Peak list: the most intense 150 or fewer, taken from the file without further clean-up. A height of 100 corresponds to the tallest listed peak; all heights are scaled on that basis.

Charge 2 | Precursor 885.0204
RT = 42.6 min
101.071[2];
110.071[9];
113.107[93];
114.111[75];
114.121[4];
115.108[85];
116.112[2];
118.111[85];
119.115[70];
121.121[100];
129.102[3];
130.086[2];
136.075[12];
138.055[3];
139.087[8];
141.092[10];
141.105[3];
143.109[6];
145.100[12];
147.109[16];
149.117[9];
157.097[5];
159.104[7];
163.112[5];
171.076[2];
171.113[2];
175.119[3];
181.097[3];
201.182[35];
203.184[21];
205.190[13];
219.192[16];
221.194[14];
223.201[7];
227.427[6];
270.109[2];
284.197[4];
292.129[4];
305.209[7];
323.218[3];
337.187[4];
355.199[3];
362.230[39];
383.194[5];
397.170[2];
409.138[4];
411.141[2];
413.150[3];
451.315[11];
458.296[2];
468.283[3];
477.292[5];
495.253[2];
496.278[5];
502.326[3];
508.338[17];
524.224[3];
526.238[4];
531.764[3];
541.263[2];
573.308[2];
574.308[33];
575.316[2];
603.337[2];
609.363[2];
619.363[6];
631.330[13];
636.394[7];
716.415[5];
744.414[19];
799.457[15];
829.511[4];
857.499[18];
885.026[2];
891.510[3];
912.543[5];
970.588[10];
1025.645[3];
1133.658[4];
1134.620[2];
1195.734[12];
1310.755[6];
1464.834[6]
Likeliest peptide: [+304.2054]-GPN[+0.9840]GLLIYQGK[+304.2054]
Confidence: secure
Error: -4.6 ppm; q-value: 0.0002; Order not fixed by the main ion series: none
What each peak is:
101.071 imm(Q)
113.107 reporter ion
114.111 reporter ion
114.121 reporter ion
115.108 reporter ion
116.112 reporter ion
118.111 reporter ion
119.115 reporter ion
121.121 reporter ion
136.075 imm(Y)
171.113 internal-GL
270.109 internal-PN[+0.9840]G
284.197 internal-GLL
292.129 internal-YQ
305.209 tag ion
362.230 b1
383.194 internal-PN[+0.9840]GL
451.315 y1
508.338 y2
574.308 b3
575.316 b3+i
603.337 a4
619.363 y3-17
631.330 b4
636.394 y3
744.414 b5
799.457 y4
857.499 b6
885.026 prec^2
912.543 y5
970.588 b7
1133.658 b8
1195.734 y8
1310.755 y9

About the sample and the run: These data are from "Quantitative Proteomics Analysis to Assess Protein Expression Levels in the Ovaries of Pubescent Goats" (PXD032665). Sample species: Capra hircus. Conditions of this sample: strain: Anhui white goat; material: ovary; itraq mix: prepubertal and pubertal ovaries. Digestion: trypsin. The data come from Q Exactive HF.